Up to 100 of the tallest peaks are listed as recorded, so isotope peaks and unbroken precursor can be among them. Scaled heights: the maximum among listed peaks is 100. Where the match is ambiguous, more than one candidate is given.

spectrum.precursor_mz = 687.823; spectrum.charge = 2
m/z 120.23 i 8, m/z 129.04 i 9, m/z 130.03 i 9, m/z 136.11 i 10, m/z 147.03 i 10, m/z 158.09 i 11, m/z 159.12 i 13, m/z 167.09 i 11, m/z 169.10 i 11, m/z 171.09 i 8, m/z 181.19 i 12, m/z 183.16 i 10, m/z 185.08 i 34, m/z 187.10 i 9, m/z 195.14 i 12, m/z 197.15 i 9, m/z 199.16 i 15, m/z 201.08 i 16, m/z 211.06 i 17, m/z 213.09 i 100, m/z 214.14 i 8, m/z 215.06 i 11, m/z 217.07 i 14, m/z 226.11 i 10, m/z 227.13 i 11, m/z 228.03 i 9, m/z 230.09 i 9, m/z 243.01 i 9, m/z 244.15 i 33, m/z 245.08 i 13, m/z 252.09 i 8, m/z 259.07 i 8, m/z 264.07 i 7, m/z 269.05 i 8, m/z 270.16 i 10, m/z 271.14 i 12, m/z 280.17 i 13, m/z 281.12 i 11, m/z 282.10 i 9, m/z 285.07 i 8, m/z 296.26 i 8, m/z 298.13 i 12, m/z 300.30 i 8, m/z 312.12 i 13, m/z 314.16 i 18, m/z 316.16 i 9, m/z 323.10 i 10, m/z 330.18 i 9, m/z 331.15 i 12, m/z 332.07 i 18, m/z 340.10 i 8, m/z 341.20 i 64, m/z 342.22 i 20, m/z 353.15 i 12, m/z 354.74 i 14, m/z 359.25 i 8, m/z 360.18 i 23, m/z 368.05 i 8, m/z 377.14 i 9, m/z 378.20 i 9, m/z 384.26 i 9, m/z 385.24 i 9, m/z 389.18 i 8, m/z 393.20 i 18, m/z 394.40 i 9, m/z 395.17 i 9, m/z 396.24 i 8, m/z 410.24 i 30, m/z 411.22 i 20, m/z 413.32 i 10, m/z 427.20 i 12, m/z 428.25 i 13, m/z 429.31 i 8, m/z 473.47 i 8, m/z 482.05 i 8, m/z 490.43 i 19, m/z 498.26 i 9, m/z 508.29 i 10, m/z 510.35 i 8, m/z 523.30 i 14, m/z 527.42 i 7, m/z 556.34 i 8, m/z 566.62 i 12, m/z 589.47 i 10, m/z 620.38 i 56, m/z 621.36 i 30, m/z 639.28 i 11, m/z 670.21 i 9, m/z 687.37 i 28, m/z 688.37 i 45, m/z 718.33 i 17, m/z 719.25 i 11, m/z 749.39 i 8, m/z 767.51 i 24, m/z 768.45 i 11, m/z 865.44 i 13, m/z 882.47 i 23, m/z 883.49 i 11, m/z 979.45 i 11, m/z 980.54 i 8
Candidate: (-18.01)-ESVPDFPLS(+79.97)PPK, 0.99
Calculated monoisotopic mass: 1373.6268 Da
Explained intensity: 31%
Bond coverage: 9 of 11
Protein's organism: Mus musculus
Stretches of unproven order: E1-S2, P7-L8
Peak assignments: 130.03 [y1-NH3], 147.03 [y1], 171.09 [a2], 199.16 [b2], 226.11 [y2-H2O], 227.13 [y2-NH3], 244.15 [y2], 270.16 [a3], 280.17 [b3-H2O], 298.13 [b3], 341.20 [y3], 377.14 [b4-H2O], 395.17 [b4], 410.24 [y4-H3PO4], 508.29 [y4], 510.35 [b5], 523.30 [y5-H3PO4], 620.38 [y6-H3PO4], 639.28 [b6-H2O], 718.33 [y6], 767.51 [y7-H3PO4], 768.45 [y7-H3PO4 13C], 865.44 [y7], 882.47 [y8-H3PO4], 883.49 [y8-H3PO4 13C], 979.45 [y9-H3PO4]

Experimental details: Organism(s): Mus musculus. Analysis was carried out on Orbitrap Fusion Lumos. The fragment scans are low resolution (about ±0.5 m/z).